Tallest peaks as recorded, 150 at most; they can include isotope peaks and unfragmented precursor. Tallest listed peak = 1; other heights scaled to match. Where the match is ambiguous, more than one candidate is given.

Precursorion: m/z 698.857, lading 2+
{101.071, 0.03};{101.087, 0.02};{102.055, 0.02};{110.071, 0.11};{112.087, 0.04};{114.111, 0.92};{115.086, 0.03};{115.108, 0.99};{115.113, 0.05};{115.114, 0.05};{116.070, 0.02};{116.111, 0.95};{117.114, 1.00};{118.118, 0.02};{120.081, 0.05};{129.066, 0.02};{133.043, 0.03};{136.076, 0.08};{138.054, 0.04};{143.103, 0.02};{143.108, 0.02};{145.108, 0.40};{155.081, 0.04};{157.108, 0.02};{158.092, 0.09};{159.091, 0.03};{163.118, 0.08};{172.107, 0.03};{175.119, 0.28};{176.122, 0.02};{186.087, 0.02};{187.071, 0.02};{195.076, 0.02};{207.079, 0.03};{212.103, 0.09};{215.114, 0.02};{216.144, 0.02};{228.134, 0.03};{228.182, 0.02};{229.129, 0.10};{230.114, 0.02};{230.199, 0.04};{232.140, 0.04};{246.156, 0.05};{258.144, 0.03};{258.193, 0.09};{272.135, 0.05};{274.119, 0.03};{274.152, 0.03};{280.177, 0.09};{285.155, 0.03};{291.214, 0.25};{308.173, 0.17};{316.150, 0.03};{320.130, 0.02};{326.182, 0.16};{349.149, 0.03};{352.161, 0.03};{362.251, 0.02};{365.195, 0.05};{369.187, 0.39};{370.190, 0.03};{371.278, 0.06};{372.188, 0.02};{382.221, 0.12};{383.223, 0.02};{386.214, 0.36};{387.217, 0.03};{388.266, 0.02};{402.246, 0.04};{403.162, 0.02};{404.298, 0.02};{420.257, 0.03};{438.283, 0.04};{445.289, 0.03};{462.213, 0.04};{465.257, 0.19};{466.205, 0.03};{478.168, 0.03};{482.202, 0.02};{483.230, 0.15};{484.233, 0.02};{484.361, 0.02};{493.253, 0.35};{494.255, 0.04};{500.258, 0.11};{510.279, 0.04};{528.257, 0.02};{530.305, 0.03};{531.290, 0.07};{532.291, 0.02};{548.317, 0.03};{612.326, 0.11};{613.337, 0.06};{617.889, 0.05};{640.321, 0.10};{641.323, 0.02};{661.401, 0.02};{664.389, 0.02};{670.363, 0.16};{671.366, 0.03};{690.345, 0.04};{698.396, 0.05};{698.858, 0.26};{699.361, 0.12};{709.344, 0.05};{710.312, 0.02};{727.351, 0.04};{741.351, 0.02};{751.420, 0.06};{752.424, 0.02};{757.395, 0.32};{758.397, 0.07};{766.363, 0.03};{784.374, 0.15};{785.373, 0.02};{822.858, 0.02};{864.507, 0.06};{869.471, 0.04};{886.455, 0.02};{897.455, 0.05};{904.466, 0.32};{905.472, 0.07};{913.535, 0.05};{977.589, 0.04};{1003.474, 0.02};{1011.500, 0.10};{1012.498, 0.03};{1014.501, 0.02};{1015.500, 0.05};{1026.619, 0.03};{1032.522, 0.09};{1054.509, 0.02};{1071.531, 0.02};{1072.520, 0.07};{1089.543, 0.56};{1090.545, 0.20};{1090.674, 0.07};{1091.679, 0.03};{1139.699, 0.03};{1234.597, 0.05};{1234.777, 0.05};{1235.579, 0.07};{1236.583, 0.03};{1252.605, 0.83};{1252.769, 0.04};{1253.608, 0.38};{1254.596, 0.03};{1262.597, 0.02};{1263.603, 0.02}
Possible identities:
#1 [+144.1021]-YGQFSGLNPGGR [99%]
Matched intensity: 70%
Bond coverage: 10 of 11
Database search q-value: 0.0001
Source protein: Serine/threonine-protein phosphatase PP1-alpha catalytic subunit (Ppp1ca, P62137)
Position in protein: 306-317
Stretches of unproven order: P9-G10
Assigned peaks: 117.114 reporter ion; 115.108 reporter ion; 116.111 reporter ion; 114.111 reporter ion; 1089.543 y(11); 145.108 whole tag; 369.187 y(4)-17; 386.214 y(4); 493.253 b(3); 757.395 y(8); 904.466 y(9); 175.119 y(1); 698.858 p^2+; 1090.545 y(11) isotope; 465.257 a(3); 308.173 b(1); 670.363 y(7); 483.230 y(5)-17; 784.374 b(6); 699.361 a(5); 500.258 y(5); 612.326 a(4); 1011.500 b(8); 640.321 b(4); 212.103 internal NP; 158.092 y(1)-17; 1032.522 y(10); 280.177 a(1); 136.076 immonium Y; 905.472 y(9) isotope; 1072.520 y(11)-17; 758.397 y(8) isotope; 613.337 y(6); 120.081 immonium F; 897.455 b(7); 272.135 y(3)-17; 1015.500 y(10)-17; 709.344 b(5)-18; 365.195 b(2); 115.114 reporter ion; 115.113 reporter ion; 727.351 b(5); 690.345 p-17^2+; 232.140 y(2); 112.087 immonium R-17; 494.255 b(3) isotope; 155.081 internal PG; 766.363 b(6)-18; 101.071 immonium Q; 671.366 y(7) isotope; 370.190 y(4)-17 isotope; 285.155 internal GLN; 387.217 y(4) isotope; 1012.498 b(8) isotope; 258.144 internal SGL; 228.134 internal LN; 372.188 internal SGLN; 186.087 internal GQ; 1071.531 y(11)-18; 785.373 b(6) isotope; 215.114 y(2)-17; 118.118 reporter ion isotope; 641.323 b(4) isotope; 157.108 y(1)-18; 176.122 y(1) isotope; 484.233 y(5)-17 isotope; 886.455 y(9)-18

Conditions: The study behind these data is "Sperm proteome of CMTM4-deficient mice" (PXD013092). The sample under study is from Mus musculus. Sample details: material: sperm; itraq mix: Cmtm4 knockout and wild type. The digest was prepared with trypsin. For these measurements the instrument was Q Exactive.